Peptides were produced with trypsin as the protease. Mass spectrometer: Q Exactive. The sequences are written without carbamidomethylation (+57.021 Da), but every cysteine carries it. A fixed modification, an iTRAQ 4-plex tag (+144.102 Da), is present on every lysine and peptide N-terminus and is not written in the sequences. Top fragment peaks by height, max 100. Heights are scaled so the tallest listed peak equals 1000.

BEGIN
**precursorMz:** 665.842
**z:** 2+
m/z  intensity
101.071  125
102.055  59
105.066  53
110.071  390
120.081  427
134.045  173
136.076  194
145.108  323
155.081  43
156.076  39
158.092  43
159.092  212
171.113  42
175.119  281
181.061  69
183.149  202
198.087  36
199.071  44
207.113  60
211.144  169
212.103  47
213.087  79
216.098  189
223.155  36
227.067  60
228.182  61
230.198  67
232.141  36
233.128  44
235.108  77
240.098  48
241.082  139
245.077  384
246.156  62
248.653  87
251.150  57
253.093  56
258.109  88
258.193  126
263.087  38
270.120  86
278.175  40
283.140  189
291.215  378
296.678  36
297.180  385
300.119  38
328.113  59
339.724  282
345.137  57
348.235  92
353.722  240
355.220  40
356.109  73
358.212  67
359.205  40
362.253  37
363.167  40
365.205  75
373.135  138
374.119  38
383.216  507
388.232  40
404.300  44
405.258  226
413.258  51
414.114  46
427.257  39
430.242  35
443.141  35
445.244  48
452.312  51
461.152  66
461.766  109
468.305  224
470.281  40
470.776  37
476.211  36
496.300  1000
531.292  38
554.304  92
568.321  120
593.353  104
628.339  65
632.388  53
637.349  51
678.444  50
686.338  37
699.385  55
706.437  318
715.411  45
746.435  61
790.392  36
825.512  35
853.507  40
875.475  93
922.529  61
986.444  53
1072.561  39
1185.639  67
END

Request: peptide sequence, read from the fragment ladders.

For the precursor at m/z 665.842 in charge state 2+, the neutral mass is 1329.669 Da.

b series, reading in from the N-terminus, initial value a proton (1.007):
b1 246.156: +245.149 = T with the terminal +144.10
b2 383.216: +137.060 = H
b3 496.300: +113.084 = L/I
b4 593.353: +97.053 = P
b5 706.437: +113.084 = L/I
b6 853.507: +147.070 = F
Last b ion to MH+ minus water: 459.16 = a gap of unknown composition

Together the steps give THLPLF[459.16 Da], with each open stretch written as its mass. Read L as L or I.

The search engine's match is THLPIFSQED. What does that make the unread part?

459.16: SQED, 459.160 by calculation
Its calculated mass is 1329.669 Da, and the precursor gives 1329.669.

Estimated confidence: 0.99
Annotation: 101.071 -> immonium Q, 102.055 -> immonium E, 110.071 -> immonium H, 120.081 -> immonium F, 134.045 -> y1, 145.108 -> tag ion, 245.077 -> y2-H2O, 246.156 -> b1, 263.087 -> y2, 353.722 -> b5²⁺, 355.220 -> a2, 358.212 -> internal PIF, 363.167 -> internal FSQ, 365.205 -> b2-H2O, 373.135 -> y3-H2O, 374.119 -> y3-NH3, 383.216 -> b2, 427.257 -> b6²⁺, 445.244 -> internal PIFS, 461.152 -> y4-NH3, 461.766 -> b7-H2O²⁺, 468.305 -> a3, 470.776 -> b7²⁺, 496.300 -> b3, 593.353 -> b4, 678.444 -> a5, 706.437 -> b5, 825.512 -> a6, 853.507 -> b6, 922.529 -> b7-H2O